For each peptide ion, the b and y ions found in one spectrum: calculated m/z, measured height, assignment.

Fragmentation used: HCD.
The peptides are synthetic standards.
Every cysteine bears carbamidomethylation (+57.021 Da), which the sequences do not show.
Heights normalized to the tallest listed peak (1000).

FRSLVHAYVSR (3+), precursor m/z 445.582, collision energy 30
175.12[100] y1;262.15[80] y2;304.18[20] b2;361.22[190] y3;366.69[320] y6++;370.71[590] b6++;
391.21[40] b3;406.23[240] b7++;487.76[50] b8++;504.29[180] b4;516.29[40] y9++;524.28[710] y4;
595.32[950] y5;603.36[1000] b5;732.38[110] y6;740.42[60] b6

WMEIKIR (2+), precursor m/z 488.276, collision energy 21
175.12[80] y1;288.20[80] y2;318.13[280] b2;329.72[80] y5++;395.24[140] y6++;416.30[130] y3;
447.17[170] b3;529.38[220] y4;560.25[50] b4;658.42[1000] y5;688.35[10] b5;789.47[280] y6

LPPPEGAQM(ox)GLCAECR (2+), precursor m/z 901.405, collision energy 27
211.14[180] b2;308.20[40] b3;335.15[50] y2;695.26[20] y5;747.81[70] y13++;796.34[1000] y14++;
844.86[920] y15++;865.37[20] y7;1012.40[20] y8;1268.52[40] y11;1397.56[10] y12;1467.66[10] b14;
1494.61[100] y13;1591.67[470] y14

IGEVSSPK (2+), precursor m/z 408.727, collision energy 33
147.11[170] y1;171.11[160] b2;244.17[720] y2;300.16[50] b3;331.20[180] y3;418.23[190] y4;
517.30[190] y5;646.34[170] y6;703.36[1000] y7

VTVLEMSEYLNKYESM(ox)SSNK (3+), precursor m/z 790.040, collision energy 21
201.12[459] b2;261.16[20] y2;300.19[122] b3;413.28[194] b4;435.22[20] y4;542.32[122] b5;
545.25[31] y9++;582.26[10] y5;602.27[71] y10++;658.81[61] y11++;669.29[112] y6;673.36[71] b6;
704.36[61] b12++;740.34[112] y12++;760.39[20] b7;785.89[31] b13++;798.33[122] y7;804.86[122] y13++;
848.38[357] y14++;850.42[41] b14++;889.43[20] b8;913.90[592] y15++;961.39[61] y8;978.42[1000] y16++;
1034.96[969] y17++;1052.50[51] b9;1084.50[969] y18++;1135.02[224] y19++;1165.58[20] b10;1279.62[20] b11;
1407.72[20] b12

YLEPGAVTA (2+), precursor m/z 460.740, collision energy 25
191.10[1000] y2;277.15[270] b2;290.17[80] y3;406.20[140] b3;515.28[190] y6;631.31[480] b6;
730.38[690] b7;831.42[200] b8

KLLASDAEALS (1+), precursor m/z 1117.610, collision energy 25
426.31[50] b4;513.34[30] b5;628.37[140] b6;692.31[20] y7;699.40[100] b7;763.35[30] y8;
828.45[290] b8;876.43[20] y9;899.48[500] b9;1012.57[1000] b10

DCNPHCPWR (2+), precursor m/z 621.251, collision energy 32
175.12[160] y1;276.06[360] b2;361.20[30] y2;378.17[340] y5++;390.11[80] b3;426.70[550] y6++;
458.25[490] y3;483.72[70] y7++;487.16[20] b4;563.74[170] y8++;618.28[660] y4;624.22[100] b5;
755.34[290] y5;784.25[30] b6;852.39[1000] y6;966.44[240] y7